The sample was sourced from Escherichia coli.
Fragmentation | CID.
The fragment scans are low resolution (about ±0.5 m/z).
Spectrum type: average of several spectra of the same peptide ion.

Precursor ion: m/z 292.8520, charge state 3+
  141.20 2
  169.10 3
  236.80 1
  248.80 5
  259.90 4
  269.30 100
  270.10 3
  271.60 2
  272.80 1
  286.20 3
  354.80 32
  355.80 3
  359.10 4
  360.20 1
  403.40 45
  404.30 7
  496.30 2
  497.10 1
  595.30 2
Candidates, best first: {"APIVHALR": "99%"}
Modified residues: none
Molecular formula: C40H69N13O9
Calculated mass: 875.5341 Da
Share of listed intensity explained: 92%
Backbone bonds with an ion: 5 of 7
Protein: Pyruvate dehydrogenase [ubiquinone] (poxB, P07003)
Location: 228-235
Species: Escherichia coli
Stretches of unproven order: A6-R8
Identified fragments: y7³⁺ = 269.30; y7²⁺ = 403.40; y6²⁺ = 354.80; y4²⁺ = 248.80; y3 = 359.10; b5²⁺ = 259.90; b6-H2O²⁺ = 286.20; b2 = 169.10; a2 = 141.20; y4 = 496.30; y5 = 595.30; y3 isotope = 360.20